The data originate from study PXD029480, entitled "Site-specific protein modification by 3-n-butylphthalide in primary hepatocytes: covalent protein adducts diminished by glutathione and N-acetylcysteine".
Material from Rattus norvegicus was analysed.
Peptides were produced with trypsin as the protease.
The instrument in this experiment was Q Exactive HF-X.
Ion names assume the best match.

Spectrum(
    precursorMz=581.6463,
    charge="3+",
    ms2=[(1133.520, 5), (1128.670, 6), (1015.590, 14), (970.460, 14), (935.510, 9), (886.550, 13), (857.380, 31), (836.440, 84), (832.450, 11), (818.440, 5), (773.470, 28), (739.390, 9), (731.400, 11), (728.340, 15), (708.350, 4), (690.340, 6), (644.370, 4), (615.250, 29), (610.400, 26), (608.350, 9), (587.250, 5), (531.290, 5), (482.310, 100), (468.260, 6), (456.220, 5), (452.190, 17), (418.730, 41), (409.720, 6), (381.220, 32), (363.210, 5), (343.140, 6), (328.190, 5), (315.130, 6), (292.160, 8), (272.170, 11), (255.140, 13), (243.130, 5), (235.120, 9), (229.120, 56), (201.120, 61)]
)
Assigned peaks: y2+ at 272.170, y4+ at 482.310, y5+ at 610.400, y6+ at 773.470, y7+ at 886.550, y8+ at 1015.590, y9+ at 1128.670, b4+ at 452.190, b5+ at 615.250, b6+ at 728.340, b7+ at 857.380, b8+ at 970.460, b9+ at 1133.520, int(GEQ) at 315.130
Candidate sequences:
  HGEQYLELYKPLPR 99%
Monoisotopic mass: 1741.9152 Da
Intensity explained: 43%
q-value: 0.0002
Protein's organism: Rattus norvegicus
Neutral mass: 1741.917 Da
Cleavage: one end was not made by the enzyme